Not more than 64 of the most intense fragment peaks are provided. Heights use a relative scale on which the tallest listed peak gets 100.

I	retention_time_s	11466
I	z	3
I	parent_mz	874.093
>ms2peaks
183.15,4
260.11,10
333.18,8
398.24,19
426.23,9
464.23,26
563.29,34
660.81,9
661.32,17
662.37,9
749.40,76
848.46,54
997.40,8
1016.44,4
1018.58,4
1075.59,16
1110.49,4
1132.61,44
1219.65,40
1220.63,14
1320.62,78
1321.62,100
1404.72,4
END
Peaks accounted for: 333.18 = y3 | 464.23 = y4 | 563.29 = y5 | 662.37 = y6 | 749.40 = y7 | 848.46 = y8 | 1075.59 = y11 | 1132.61 = y12 | 1219.65 = y13 | 1404.72 = y15 | 260.11 = b2 | 1016.44 = b9
Leading candidate: MQEELANAEVTGQSGGGLVSVVMTGR 99%
Elemental formula: C107H182N32O40S2; Theoretical neutral mass: 2619.2633 Da; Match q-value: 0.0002; Protein's organism: Pseudomonas putida

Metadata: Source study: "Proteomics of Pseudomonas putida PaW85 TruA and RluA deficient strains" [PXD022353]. Organism: Pseudomonas putida KT2440. Digestion protease: trypsin. Spectrometer: LTQ Orbitrap XL.